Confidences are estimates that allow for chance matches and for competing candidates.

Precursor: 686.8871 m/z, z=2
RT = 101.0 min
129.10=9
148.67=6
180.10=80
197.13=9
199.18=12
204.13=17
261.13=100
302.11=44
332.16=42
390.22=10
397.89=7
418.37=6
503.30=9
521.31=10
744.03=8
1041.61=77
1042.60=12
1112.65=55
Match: LM(+15.99)APTGIGILWGK (confidence 90%)
Modified residues: oxidation on M2; Elemental formula: C64H105N15O16S; Calculated monoisotopic mass: 1371.7584 Da; Precursor error: +0.9 ppm
Annotation:
129.10=9 = y1-H2O
148.67=6 = n/a
180.10=80 = n/a
197.13=9 = b2-CH4SO
199.18=12 = n/a
204.13=17 = y2
261.13=100 = b2
302.11=44 = n/a
332.16=42 = b3
390.22=10 = y3
397.89=7 = n/a
418.37=6 = n/a
503.30=9 = y4
521.31=10 = y10²⁺
744.03=8 = n/a
1041.61=77 = y10
1042.60=12 = n/a
1112.65=55 = y11

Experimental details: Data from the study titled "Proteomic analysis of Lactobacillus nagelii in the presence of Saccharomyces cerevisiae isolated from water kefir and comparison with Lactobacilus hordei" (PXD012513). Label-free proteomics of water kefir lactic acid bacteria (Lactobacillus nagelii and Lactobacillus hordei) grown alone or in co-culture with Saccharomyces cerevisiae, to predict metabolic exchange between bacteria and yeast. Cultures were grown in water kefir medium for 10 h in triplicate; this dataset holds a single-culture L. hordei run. Sample details: organism: Liquorilactobacillus hordei; strain: TMW 1.1822; material: whole culture cells; treatment: none (single culture); time: 10 hour; medium: water kefir medium. enzyme=trypsin. Spectra were acquired by HCD fragmentation; the instrument was Q Exactive HF.